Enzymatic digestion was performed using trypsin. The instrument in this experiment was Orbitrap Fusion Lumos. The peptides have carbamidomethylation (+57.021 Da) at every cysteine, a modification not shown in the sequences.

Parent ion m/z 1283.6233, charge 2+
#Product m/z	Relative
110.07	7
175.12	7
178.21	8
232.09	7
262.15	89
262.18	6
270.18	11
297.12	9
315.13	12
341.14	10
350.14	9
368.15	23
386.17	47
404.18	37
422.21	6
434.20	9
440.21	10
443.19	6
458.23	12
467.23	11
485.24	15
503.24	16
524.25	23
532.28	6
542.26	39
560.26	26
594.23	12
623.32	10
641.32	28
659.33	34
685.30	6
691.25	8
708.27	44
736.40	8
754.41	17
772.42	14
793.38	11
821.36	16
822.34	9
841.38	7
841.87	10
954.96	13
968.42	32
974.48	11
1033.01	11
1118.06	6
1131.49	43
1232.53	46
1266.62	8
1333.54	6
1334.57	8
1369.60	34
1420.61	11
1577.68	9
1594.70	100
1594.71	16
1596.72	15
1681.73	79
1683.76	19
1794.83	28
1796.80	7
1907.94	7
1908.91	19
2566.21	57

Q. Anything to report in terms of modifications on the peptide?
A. None to report.

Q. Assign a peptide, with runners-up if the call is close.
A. SGSTAVGVLISPQHTYFINCGDSR
P(correct): 99%

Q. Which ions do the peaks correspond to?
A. 175.12 is y1+ +R, 262.15 is y2+ +S, 434.20 is y4+ +GD, 594.23 is y5+ +C, 708.27 is y6+ +N, 821.36 is y7+ +I, 968.42 is y8+ +F, 1131.49 is y9+ +Y, 1232.53 is y10+ +T, 1369.60 is y11+ +H, 1594.71 is y13+ +PQ, 1681.73 is y14+ +S, 841.38 is y14++, 1794.83 is y15+ +I, 1907.94 is y16+ +L, 232.09 is b3+ +SGS, 404.18 is b5+ +TA, 503.24 is b6+ +V, 560.26 is b7+ +G, 659.33 is b8+ +V, 772.42 is b9+ +L, 691.25 is y6-NH3+, 1577.68 is y13-NH3+, 315.13 is b4-H2O+, 386.17 is b5-H2O+, 485.24 is b6-H2O+, 542.26 is b7-H2O+, 641.32 is b8-H2O+, 754.41 is b9-H2O+, 532.28 is a7+, 270.18 is internal GVL, 110.07 is H immonium, 841.87 is y14++ 13C